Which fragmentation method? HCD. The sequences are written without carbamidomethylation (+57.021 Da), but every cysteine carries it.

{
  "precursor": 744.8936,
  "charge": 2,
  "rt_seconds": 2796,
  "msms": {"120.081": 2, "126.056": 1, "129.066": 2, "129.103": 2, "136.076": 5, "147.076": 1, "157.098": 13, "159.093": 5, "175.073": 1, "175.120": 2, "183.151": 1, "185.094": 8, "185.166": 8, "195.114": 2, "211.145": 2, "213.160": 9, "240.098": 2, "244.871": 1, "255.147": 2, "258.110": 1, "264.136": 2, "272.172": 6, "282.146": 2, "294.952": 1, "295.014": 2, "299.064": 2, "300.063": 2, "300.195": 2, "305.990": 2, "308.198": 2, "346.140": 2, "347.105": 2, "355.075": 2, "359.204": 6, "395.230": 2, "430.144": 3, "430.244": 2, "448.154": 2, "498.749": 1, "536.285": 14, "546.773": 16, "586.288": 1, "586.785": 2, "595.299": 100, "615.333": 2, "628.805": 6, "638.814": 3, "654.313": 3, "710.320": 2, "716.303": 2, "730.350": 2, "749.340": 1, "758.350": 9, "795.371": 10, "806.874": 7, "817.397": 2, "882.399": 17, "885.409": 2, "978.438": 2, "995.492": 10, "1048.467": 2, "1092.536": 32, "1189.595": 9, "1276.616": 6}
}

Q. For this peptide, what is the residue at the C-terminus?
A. Arginine (R)

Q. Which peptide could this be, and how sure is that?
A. VLSPPLSGSDTYPR
Posterior probability: 99%

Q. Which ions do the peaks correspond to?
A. y1 at 175.120, y2 at 272.172, y4 at 536.285, y7 at 795.371, y8 at 882.399, y9 at 995.492, y10 at 1092.536, y10 2+ at 546.773, y11 at 1189.595, y11 2+ at 595.299, y12 at 1276.616, y12 2+ at 638.814, b2 at 213.160, b3 at 300.195, y2-NH3 at 255.147, y11-H2O 2+ at 586.288, y11-NH3 2+ at 586.785, a2 at 185.166, internal SP-CO at 157.098, internal PL-CO at 183.151, internal SP at 185.094, internal PP at 195.114, internal PL at 211.145, internal SPP-H2O at 264.136, internal SPP at 282.146, internal PPL at 308.198, internal LSPP at 395.230, Imm-Y at 136.076

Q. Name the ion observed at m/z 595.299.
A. m/z: 595.299 | Ion: y11 2+ | Description: the last 11 residues (PPLSGSDTYPR), charge 2+